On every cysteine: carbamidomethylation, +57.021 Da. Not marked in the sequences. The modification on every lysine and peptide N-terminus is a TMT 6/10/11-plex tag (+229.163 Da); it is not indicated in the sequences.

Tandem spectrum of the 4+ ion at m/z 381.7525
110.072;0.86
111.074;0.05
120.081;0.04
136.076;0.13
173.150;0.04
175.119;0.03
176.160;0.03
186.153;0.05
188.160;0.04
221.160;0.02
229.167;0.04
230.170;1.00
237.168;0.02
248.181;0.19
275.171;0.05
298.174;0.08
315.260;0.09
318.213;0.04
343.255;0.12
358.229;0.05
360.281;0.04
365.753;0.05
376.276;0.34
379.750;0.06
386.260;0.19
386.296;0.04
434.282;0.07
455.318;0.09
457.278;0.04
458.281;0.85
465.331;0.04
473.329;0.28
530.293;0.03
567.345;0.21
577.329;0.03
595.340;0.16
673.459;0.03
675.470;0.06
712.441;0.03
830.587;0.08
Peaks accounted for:
mz,ion
110.072,imm. H
111.074,imm. H isotope
230.170,intact tag
237.168,y2++
298.174,b3++
315.260,a1+
343.255,b1+
376.276,y1+
455.318,y2-H2O+
458.281,b2+
465.331,y4++
473.329,y2+
567.345,a3+
577.329,b3-H2O+
595.340,b3+
830.587,y3+
Potential peptides:
1. IDHVKPK	confident
Modified residues: only the fixed ones; Molecular formula: C62[13C]12H125N14[15N]3O16; Calculated mass: 1522.9804 Da; Precursor error: +0.3 ppm; Cleavages seen: 6 of 6; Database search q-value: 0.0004; Taxon: Homo sapiens; Neutral mass: 1522.981 Da

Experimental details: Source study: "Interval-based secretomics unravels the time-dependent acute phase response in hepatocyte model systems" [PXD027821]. Taxonomy: Homo sapiens. Experimental condition: material: secretome (cell culture supernatant). The proteins were cleaved with trypsin. Data were collected on Q Exactive.